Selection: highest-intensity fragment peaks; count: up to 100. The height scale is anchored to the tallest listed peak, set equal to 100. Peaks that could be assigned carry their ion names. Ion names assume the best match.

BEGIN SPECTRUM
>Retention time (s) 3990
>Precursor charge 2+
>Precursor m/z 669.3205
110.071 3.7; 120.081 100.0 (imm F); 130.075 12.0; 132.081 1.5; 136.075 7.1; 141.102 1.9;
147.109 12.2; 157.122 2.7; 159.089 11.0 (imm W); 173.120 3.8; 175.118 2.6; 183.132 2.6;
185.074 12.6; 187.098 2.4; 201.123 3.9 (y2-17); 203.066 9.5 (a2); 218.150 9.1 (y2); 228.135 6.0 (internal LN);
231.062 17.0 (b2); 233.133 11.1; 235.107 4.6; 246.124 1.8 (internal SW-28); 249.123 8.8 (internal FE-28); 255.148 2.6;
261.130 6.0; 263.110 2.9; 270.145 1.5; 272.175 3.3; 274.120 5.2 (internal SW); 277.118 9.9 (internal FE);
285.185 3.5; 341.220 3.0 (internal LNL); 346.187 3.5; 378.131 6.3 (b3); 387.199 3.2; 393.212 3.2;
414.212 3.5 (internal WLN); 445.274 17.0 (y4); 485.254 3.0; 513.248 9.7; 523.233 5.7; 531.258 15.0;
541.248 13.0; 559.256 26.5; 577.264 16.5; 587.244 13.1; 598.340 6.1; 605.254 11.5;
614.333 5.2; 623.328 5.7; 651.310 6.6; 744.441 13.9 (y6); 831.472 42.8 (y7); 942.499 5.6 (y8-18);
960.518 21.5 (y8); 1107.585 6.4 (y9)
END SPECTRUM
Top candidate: DDFESWLNLAK (confidence 0.99)
Modified residues: none | Elemental formula: C61H88N14O20 | Mass error: -2.6 ppm | Share of listed intensity explained: 55% | Bonds covered: 6 of 10 | Observed mass: 1336.626 Da

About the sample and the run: The proteins underwent trypsin digestion.